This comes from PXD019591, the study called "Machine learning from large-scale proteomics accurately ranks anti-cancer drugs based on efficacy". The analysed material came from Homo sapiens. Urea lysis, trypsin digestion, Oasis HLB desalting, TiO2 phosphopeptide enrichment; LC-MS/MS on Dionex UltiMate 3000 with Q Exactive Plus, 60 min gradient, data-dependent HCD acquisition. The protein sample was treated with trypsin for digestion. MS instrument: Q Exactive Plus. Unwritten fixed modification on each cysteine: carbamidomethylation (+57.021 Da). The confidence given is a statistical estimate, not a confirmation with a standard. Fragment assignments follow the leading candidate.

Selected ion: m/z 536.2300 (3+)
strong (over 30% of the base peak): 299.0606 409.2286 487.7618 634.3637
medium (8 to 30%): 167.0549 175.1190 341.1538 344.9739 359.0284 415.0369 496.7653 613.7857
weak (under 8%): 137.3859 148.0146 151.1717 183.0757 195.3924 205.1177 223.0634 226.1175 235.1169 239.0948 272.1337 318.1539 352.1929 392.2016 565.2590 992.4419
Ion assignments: 175.1190 [y1+], 409.2286 [y3+], 205.1177 [y3++], 992.4419 [y9+], 565.2590 [y10++], 613.7857 [y11++], 392.2016 [y3-NH3+], 183.0757 [b2-NH3+]
Putative peptide: AQT(+79.97)PHEDGGPQPHR
Posterior probability: 0.90
Mods: phosphorylation on T3
Calculated mass: 1605.6685 Da
Mass error: -0.2 ppm
From protein: E3 ubiquitin-protein ligase TRIM56 (TRIM56, Q9BRZ2)
Position in protein: 440-453